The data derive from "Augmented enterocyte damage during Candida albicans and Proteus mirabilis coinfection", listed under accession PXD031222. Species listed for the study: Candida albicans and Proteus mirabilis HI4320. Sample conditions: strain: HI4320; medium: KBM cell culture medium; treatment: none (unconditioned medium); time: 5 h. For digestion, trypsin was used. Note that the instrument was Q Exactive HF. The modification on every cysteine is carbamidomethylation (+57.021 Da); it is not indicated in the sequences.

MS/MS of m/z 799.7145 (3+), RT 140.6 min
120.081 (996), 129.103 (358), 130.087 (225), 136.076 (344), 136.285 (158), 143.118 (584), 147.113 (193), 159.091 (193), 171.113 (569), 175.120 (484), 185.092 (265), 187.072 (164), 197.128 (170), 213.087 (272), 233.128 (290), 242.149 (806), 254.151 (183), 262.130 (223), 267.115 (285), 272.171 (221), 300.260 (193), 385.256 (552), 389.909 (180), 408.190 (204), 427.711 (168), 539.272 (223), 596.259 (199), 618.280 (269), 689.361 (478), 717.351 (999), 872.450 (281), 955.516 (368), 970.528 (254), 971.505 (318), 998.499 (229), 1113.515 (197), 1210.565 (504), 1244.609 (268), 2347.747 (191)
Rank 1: RDTGTSVHFWPDSTYFDIPR
Probability correct: 90%
Modifications: none | Monoisotopic mass: 2396.1186 Da | Backbone bonds with an ion: 9 of 19 | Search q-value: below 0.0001 | Protein match: DNA topoisomerase 4 subunit B (parE, B4F2J3) | Location: 160-179 | Organism: Proteus mirabilis
Ion assignments:
175.12 y1
272.17 y2
385.26 y3
998.50 y8
1113.52 y9
1210.57 y10
618.28 b6
717.35 b7
427.71 b8 2+
689.36 a7
120.08 F immonium
136.08 Y immonium
159.09 W immonium